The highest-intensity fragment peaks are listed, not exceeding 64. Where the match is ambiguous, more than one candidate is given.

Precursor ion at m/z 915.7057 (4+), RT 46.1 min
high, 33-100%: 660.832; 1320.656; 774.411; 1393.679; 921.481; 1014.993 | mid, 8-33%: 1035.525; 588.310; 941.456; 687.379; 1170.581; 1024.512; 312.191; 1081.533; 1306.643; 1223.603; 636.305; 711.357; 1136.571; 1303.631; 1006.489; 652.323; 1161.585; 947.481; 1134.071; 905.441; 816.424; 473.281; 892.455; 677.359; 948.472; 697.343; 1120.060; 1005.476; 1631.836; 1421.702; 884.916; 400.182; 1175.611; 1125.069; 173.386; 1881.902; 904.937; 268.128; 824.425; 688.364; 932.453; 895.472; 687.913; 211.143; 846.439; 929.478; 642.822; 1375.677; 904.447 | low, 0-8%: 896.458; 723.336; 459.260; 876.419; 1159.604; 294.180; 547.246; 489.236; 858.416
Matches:
#1 VKGGTAYFAEGPGASPN[+0.9840]YIFPLTPSTNFSVDNLAR, probability 0.95
Theoretical neutral mass: 3658.7944 Da; Precursor mass error: -0.2 ppm; Share of listed intensity explained: 82%; Backbone bonds with an ion: 20 of 34; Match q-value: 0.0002; Source protein: Periplasmic oligopeptide-binding protein (oppA, A0A0D8FXN5); Location: 54-88; Residues whose order the peaks leave open: V1-Y7, P12-A14, P16-Y18, P21-L22, N32-R35
Assigned peaks: b(2)-NH3 211.14, int(PLT-H2O) 294.18, int(PLT) 312.19, int(PSTN) 400.18, int(FPLT) 459.26, y(4) 473.28, int(PN[+0.9840]YI) 489.24, y(5) 588.31, int(PN[+0.9840]YIF) 636.31, y(12)-NH3²⁺ 652.32, y(12)²⁺ 660.83, b(7) 677.36, y(6) 687.38, b(15)²⁺ 697.34, y(13)²⁺ 711.36, y(7) 774.41, y(15)²⁺ 816.42, b(8) 824.43, b(18)²⁺ 884.92, b(9) 895.47, y(8)-NH3 904.45, y(8) 921.48, b(19)-H2O²⁺ 932.45, b(19)²⁺ 941.46, b(20)²⁺ 1014.99, b(10) 1024.51, y(9) 1035.53, b(11) 1081.53, b(22)²⁺ 1120.06, y(20)-H2O²⁺ 1125.07, y(20)²⁺ 1134.07, y(10) 1136.57, b(23)-H2O²⁺ 1161.59, b(23)²⁺ 1170.58, y(11) 1223.60, y(12)-NH3 1303.63, b(14) 1306.64, y(12) 1320.66, b(15)-H2O 1375.68, b(15) 1393.68, y(13) 1421.70, y(15) 1631.84, b(19) 1881.90

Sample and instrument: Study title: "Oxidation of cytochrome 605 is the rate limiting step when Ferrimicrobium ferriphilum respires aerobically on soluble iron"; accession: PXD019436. The sample under study is from Ferrimicrobium acidiphilum DSM 19497. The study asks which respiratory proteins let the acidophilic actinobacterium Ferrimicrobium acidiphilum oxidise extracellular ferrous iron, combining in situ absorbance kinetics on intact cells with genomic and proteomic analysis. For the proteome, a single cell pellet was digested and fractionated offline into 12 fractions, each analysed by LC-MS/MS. Proteolytic enzyme: trypsin. Spectra from Orbitrap Fusion, fragmentation method HCD.